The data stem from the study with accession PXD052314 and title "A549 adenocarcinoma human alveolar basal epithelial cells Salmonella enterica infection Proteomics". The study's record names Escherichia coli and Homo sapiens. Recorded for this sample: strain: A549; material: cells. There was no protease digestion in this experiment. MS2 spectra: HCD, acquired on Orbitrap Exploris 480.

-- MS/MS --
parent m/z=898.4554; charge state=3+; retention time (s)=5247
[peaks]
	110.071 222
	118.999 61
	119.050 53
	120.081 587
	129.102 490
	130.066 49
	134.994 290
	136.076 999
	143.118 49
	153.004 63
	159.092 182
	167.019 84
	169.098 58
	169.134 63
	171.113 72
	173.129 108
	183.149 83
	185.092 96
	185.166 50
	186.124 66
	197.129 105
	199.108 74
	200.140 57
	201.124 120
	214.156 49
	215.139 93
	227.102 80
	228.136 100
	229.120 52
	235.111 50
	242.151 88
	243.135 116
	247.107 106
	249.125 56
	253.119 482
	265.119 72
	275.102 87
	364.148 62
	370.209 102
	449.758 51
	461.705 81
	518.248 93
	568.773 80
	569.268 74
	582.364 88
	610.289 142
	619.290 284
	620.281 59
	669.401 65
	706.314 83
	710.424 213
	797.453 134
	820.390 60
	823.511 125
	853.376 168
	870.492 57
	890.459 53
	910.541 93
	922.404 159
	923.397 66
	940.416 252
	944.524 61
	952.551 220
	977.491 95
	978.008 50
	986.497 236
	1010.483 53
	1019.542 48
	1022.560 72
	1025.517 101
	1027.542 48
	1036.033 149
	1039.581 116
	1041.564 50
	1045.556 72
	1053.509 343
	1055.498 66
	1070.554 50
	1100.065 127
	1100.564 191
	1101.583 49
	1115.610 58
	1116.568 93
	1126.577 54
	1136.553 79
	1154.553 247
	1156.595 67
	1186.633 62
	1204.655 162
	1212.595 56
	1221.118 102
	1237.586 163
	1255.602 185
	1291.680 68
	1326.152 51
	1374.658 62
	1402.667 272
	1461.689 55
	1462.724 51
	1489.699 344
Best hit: [+42.0106]-AERGYSFSLTTFSPSGKLVQIEYA
Confidence: 99%
Modified residues: acetylation on the N-terminus; Calculated monoisotopic mass: 2692.3384 Da; Precursor error: +2.2 ppm; Explained intensity: 61%; Protein: Proteasome subunit alpha type-2 (PSMA2, P25787); Organism: Homo sapiens; Neutral mass: 2692.344 Da; Order not shown by the fragments: A1-Y5, P14-L18, Y23-A24
Assignments: immonium F at 120.081 | immonium Y at 136.076 | int(SL-CO) at 173.129 | int(SP) at 185.092 | int(GK) at 186.124 | int(LT-H2O) at 197.129 | int(VQ-CO) at 200.140 | int(SL) at 201.124 | int(QI-CO) at 214.156 | int(LT) at 215.139 | int(VQ) at 228.136 | int(QI) at 242.151 | int(IE) at 243.135 | int(TF) at 249.125 | y2 at 253.119 | y3-H2O at 364.148 | int(PSGK) at 370.209 | b8-H2O++ at 461.705 | b9-H2O++ at 518.248 | b10-H2O++ at 568.773 | b10-NH3++ at 569.268 | int(PSGKLV) at 582.364 | b5 at 619.290 | b6 at 706.314 | b7 at 853.376 | b8-H2O at 922.404 | b8-NH3 at 923.397 | b8 at 940.416 | b18-H2O++ at 977.491 | b18++ at 986.497 | b19++ at 1036.033 | b9 at 1053.509 | b20++ at 1100.065 | b20++ isotope at 1100.564 | b10-H2O at 1136.553 | b10 at 1154.553 | b21++ at 1156.595 | y11-H2O at 1186.633 | y11 at 1204.655 | b22-NH3++ at 1212.595 | b22++ at 1221.118 | b11-H2O at 1237.586 | b11 at 1255.602 | y12 at 1291.680 | b12 at 1402.667 | b13 at 1489.699